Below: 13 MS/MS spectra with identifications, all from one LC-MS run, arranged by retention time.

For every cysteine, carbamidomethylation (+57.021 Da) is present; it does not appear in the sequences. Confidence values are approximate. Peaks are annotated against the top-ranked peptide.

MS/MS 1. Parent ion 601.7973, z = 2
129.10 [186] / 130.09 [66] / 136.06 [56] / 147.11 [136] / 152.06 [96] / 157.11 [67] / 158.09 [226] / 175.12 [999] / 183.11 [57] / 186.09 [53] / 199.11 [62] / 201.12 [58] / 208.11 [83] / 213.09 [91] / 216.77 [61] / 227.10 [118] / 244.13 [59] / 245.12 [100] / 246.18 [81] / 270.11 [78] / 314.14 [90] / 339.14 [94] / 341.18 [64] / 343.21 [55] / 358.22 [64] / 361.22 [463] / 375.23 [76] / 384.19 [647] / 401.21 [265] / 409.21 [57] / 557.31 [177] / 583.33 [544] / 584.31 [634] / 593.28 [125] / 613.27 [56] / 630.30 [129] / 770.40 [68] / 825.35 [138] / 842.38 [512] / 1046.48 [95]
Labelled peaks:
mz,ion
175.12,y1
361.22,y3
630.30,b7
842.38,b9
157.11,y1-H2O
158.09,y1-NH3
245.12,y2-NH3
343.21,y3-H2O
613.27,b7-NH3
825.35,b9-NH3
593.28,precursor-NH3++
186.09,GQ internal
213.09,PD internal
270.11,GPD internal
Sequence: RGGQSSGPDVSR, 90%
Calculated monoisotopic mass: 1201.5800 Da
Error: +0.1 ppm
Order not fixed by the main ion series: R1-G7, P8-D9, V10-S11

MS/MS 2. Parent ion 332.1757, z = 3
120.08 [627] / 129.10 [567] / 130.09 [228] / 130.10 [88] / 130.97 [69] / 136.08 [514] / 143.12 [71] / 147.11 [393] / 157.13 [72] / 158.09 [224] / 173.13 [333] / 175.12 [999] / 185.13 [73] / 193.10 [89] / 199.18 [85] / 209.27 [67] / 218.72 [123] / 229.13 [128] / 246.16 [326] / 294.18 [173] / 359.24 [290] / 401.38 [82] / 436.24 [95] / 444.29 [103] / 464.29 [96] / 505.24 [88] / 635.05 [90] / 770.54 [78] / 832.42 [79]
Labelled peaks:
mz,ion
175.12,y1
246.16,y2
359.24,y3
505.24,b4
158.09,y1-NH3
229.13,y2-NH3
157.13,IA-CO internal
185.13,IA internal
120.08,imm. F
Sequence: KFNDMIAR, 99%
Calculated monoisotopic mass: 993.5066 Da
Error: -1.3 ppm
Order not fixed by the main ion series: K1-D4

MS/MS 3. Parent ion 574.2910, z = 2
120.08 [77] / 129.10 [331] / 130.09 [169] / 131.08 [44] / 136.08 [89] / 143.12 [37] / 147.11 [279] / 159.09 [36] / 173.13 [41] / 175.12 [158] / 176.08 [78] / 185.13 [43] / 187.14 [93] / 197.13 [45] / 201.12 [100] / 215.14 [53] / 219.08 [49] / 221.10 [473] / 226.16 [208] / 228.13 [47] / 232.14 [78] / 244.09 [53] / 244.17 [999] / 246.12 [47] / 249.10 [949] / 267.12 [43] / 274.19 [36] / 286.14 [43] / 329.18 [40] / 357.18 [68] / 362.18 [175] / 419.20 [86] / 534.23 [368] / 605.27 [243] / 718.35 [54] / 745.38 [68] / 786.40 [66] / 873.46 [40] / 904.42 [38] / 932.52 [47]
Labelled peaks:
mz,ion
147.11,y1
244.17,y2
786.40,y8
249.10,b2
362.18,b3
419.20,b4
534.23,b5
605.27,b6
718.35,b7
904.42,b9
129.10,y1-H2O
130.09,y1-NH3
226.16,y2-H2O
221.10,a2
185.13,AL internal
244.09,GDA internal
286.14,LGD internal
357.18,LGDA internal
Sequence: (pyro)-QHLGDALADPK, 99%
Calculated monoisotopic mass: 1146.5669 Da
Error: +0.4 ppm
Order not fixed by the main ion series: Q1-H2, A8-D9

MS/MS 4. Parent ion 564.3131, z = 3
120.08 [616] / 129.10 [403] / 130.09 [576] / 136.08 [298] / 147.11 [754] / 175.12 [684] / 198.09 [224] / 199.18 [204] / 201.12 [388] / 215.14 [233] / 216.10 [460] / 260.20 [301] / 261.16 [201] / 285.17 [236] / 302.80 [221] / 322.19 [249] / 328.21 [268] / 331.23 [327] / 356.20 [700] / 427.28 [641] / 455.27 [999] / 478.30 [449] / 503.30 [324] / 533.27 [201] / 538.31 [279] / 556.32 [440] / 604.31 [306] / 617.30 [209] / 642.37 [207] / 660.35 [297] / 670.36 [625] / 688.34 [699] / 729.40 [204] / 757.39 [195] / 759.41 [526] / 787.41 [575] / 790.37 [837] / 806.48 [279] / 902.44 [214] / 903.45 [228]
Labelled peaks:
mz,ion
147.11,y1
260.20,y2
331.23,y3
478.30,y4
806.48,y7
285.17,b2
356.20,b3
455.27,b4
556.32,b5
670.36,b6
757.39,b7
129.10,y1-H2O
130.09,y1-NH3
538.31,b5-H2O
328.21,a3
427.28,a4
642.37,a6
729.40,a7
198.09,TN-H2O internal
201.12,VT internal
215.14,TL internal
216.10,TN internal
261.16,LF internal
120.08,imm. F
Sequence: RQAVTNSQNTLFAIK, 99%
Calculated monoisotopic mass: 1689.9162 Da
Error: +0.7 ppm
Order not fixed by the main ion series: R1-Q2, N9-L11

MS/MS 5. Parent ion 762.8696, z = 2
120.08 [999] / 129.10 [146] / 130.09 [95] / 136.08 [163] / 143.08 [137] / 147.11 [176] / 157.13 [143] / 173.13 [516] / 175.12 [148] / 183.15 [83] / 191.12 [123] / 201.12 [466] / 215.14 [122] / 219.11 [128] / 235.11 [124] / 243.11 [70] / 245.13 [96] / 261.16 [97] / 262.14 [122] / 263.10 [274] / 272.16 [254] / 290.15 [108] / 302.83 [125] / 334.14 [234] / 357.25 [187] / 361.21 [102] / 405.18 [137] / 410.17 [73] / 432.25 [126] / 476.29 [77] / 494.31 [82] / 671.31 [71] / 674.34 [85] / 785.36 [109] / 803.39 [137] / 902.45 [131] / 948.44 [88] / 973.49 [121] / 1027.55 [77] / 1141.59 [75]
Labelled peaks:
mz,ion
147.11,y1
262.14,y2
361.21,y3
432.25,y4
674.34,y6
803.39,y7
902.45,y8
973.49,y9
143.08,b2
290.15,b3
405.18,b4
129.10,y1-H2O
130.09,y1-NH3
334.14,AFD internal
410.17,FDF internal
120.08,imm. F
Sequence: AAFDFAVENQAVDK, 99%
Calculated monoisotopic mass: 1523.7256 Da
Error: -0.6 ppm
Order not fixed by the main ion series: N9-Q10

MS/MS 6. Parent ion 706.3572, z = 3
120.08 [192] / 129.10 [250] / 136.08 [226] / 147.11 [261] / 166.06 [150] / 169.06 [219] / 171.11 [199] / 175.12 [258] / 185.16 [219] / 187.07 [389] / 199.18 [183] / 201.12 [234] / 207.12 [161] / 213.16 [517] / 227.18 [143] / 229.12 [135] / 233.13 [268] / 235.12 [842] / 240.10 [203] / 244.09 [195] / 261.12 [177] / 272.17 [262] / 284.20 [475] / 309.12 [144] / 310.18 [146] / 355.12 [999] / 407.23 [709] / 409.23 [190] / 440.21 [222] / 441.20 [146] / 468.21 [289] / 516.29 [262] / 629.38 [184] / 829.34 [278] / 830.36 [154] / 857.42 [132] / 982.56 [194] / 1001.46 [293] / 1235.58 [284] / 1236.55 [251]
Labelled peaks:
mz,ion
147.11,y1
310.18,y2
407.23,y3
1001.46,y9
1235.58,y11
187.07,b2
129.10,y1-H2O
169.06,b2-H2O
240.10,b3-H2O
355.12,b4-H2O
468.21,b5-H2O
244.09,GAD internal
284.20,IVA internal
120.08,imm. F
136.08,imm. Y
Sequence: EGADLIVAIPHSGFSSEPYK, 90%
Calculated monoisotopic mass: 2116.0477 Da
Error: +1.0 ppm
Order not fixed by the main ion series: E1-G2, A3-I9, P10-H11, S12-E17

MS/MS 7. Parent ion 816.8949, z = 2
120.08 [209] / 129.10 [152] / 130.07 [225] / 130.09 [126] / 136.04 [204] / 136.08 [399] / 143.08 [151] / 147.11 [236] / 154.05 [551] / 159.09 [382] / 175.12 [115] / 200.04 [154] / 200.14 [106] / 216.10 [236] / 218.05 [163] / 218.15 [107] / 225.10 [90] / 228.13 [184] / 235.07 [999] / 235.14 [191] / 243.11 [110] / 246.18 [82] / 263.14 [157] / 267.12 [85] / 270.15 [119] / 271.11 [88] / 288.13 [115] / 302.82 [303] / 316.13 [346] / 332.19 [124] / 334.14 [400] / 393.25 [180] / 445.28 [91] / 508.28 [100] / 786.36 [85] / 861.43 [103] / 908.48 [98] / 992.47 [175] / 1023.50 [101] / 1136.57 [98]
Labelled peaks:
mz,ion
147.11,y1
246.18,y2
393.25,y3
508.28,y4
908.48,y8
1023.50,y9
1136.57,y10
235.07,b2
334.14,b3
129.10,y1-H2O
130.09,y1-NH3
270.15,b3-CH4SO
316.13,b3-H2O
235.14,VY-CO internal
263.14,VY internal
120.08,imm. F
136.08,imm. Y
Sequence: SM(ox)VYLDGTELDFVK, 99%
Calculated monoisotopic mass: 1631.7753 Da
Error: -0.0 ppm
Order not fixed by the main ion series: S1-M2, G7-L10

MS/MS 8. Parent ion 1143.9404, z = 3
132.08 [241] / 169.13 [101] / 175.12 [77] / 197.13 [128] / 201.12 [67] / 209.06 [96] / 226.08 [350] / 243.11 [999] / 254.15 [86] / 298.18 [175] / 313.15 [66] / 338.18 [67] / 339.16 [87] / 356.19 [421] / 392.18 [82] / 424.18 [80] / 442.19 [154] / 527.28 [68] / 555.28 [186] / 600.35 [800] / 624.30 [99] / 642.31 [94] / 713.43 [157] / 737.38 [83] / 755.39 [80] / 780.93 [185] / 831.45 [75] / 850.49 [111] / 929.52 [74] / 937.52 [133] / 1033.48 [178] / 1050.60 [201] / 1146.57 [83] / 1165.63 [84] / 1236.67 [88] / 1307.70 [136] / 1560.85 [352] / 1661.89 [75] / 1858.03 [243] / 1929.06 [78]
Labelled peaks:
mz,ion
175.12,y1
600.35,y5
713.43,y6
850.49,y7
937.52,y8
1050.60,y9
1165.63,y10
1236.67,y11
1307.70,y12
1560.85,y15
780.93,y15++
1661.89,y16
831.45,y16++
1858.03,y18
929.52,y18++
1929.06,y19
243.11,b2
356.19,b3
226.08,b2-NH3
338.18,b3-H2O
339.16,b3-NH3
169.13,PV-CO internal
197.13,PV internal
201.12,LS internal
254.15,PGV internal
298.18,PVT internal
313.15,PAGS internal
392.18,LYD internal
442.19,PAGSE internal
555.28,PAGSEL internal
Sequence: NQLPAGSELSLYDIAPVTPGVAADLSHIPTQVR, 90%
Calculated monoisotopic mass: 3428.7940 Da
Error: +1.6 ppm
Order not fixed by the main ion series: N1-Q2, P4-I14, P16-V17, P19-V21, P29-V32

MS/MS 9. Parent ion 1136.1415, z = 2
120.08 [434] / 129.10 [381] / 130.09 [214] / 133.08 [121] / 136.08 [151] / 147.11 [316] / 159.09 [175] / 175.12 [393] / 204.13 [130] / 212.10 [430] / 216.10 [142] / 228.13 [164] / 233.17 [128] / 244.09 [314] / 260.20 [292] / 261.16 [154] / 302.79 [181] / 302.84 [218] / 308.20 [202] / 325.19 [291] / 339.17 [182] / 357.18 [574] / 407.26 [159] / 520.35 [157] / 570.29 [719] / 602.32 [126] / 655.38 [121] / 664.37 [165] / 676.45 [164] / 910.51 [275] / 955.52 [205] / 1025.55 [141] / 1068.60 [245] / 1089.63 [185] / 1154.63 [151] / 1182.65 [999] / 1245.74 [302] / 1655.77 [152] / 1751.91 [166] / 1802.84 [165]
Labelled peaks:
mz,ion
147.11,y1
260.20,y2
407.26,y3
520.35,y4
1089.63,y9
955.52,b9
1068.60,b10
1182.65,b11
1751.91,b16
129.10,y1-H2O
130.09,y1-NH3
308.20,PPI internal
325.19,LNP internal
570.29,PPIFD internal
120.08,imm. F
Sequence: RLGIEEGTVLNPPIFDLFLK, 90%
Calculated monoisotopic mass: 2270.2675 Da
Error: +0.4 ppm
Order not fixed by the main ion series: R1-V9, P12-D16

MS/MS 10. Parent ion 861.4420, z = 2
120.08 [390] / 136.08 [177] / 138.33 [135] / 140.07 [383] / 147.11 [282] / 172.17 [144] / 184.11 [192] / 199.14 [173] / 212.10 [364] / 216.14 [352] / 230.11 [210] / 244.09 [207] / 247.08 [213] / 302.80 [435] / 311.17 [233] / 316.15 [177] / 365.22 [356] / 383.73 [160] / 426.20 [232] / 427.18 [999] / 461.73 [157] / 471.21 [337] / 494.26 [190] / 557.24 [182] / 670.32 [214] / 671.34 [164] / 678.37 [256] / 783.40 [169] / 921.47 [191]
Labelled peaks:
mz,ion
147.11,y1
365.22,y3
494.26,y4
678.37,y6
921.47,y8
230.11,b2
212.10,b2-H2O
311.17,b3-H2O
426.20,b4-H2O
427.18,b4-NH3
557.24,b5-H2O
670.32,b6-H2O
783.40,b7-H2O
244.09,QD internal
247.08,DM internal
316.15,TVD internal
120.08,imm. F
Sequence: QTVDMLIQDALEAFK, 90%
Calculated monoisotopic mass: 1720.8706 Da
Error: -0.7 ppm
Order not fixed by the main ion series: Q1-T2, V3-I7, Q8-D9, A10-L11, A13-F14

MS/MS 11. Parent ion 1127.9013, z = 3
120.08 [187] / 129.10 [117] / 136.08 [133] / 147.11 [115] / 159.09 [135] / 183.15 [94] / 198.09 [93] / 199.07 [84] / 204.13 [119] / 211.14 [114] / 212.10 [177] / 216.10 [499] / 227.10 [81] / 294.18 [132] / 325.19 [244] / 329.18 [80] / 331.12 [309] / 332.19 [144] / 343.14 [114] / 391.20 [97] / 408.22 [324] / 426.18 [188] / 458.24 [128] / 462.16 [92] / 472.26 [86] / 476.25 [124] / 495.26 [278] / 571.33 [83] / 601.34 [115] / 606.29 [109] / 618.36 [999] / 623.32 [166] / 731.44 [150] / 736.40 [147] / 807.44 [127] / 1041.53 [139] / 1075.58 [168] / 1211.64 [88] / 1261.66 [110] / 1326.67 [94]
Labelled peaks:
mz,ion
147.11,y1
294.18,y2
408.22,y3
618.36,y5
731.44,y6
1075.58,y9
1261.66,y10
476.25,b4
129.10,y1-H2O
391.20,y3-NH3
601.34,y5-NH3
458.24,b4-H2O
571.33,b5-H2O
183.15,LP-CO internal
211.14,LP internal
212.10,PN internal
227.10,PE internal
325.19,PIN internal
329.18,LNT internal
343.14,PNM internal
472.26,PINF internal
120.08,imm. F
136.08,imm. Y
159.09,imm. W
Sequence: FLNTLYTMGPSPEPNMTILWSEQLPINFK, 90%
Calculated monoisotopic mass: 3380.6825 Da
Error: -0.1 ppm
Order not fixed by the main ion series: F1-T4, L5-L19, S21-Q23, P25-I26
Likely co-fragmented peptide: NTDMFGYVDGLSFALQYQGK (2+, m/z 1127.53): y2 204.13, b2 216.10, b3 331.12, y3 332.19, b4 462.16, y4 495.26, y5 623.32, y6 736.40, y7 807.44, y9 1041.53, y11 1211.64, y12 1326.67

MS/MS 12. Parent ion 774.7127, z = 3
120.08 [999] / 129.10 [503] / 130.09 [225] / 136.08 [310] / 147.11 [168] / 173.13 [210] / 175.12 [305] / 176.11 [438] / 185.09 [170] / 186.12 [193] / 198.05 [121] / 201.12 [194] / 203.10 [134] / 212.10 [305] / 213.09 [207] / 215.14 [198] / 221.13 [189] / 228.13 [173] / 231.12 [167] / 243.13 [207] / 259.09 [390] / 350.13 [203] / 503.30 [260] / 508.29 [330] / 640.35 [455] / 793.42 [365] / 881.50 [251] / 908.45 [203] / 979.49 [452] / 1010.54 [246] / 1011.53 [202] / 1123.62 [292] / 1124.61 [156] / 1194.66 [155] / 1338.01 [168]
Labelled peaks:
mz,ion
175.12,y1
503.30,y5
640.35,y6
881.50,y8
1010.54,y9
1123.62,y10
1194.66,y11
793.42,y14++
231.12,b2-H2O
221.13,a2
185.09,TT-H2O internal
203.10,TT internal
215.14,EI-CO internal
243.13,EI internal
259.09,EE internal
350.13,DYA internal
120.08,imm. F
136.08,imm. Y
Sequence: FTTEEEIDYAIEQIHSAIGR, 90%
Calculated monoisotopic mass: 2321.1176 Da
Error: -0.6 ppm
Order not fixed by the main ion series: F1-E6, I7-Y9, Q13-I14, S16-G19

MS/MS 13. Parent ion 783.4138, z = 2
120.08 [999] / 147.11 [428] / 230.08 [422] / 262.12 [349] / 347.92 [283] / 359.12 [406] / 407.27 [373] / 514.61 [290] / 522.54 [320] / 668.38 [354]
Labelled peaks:
mz,ion
147.11,y1
407.27,y3
668.38,y5
230.08,b2
359.12,b3
262.12,FN internal
120.08,imm. F
Sequence: NDEALELLFNFLK, 90%
Calculated monoisotopic mass: 1564.8137 Da
Error: -0.4 ppm
Order not fixed by the main ion series: N1-D2, A4-L8, F9-N10, F11-L12

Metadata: The study's record names Candida albicans and Proteus mirabilis HI4320. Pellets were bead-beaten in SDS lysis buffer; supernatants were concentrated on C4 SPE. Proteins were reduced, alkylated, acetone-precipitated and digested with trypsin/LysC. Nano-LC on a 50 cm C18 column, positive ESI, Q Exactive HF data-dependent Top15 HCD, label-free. Recorded for this sample: strain: HI4320; medium: KBM cell culture medium; treatment: none (unconditioned medium); time: 5 h. The proteins had been digested by trypsin. Instrument used: Q Exactive HF.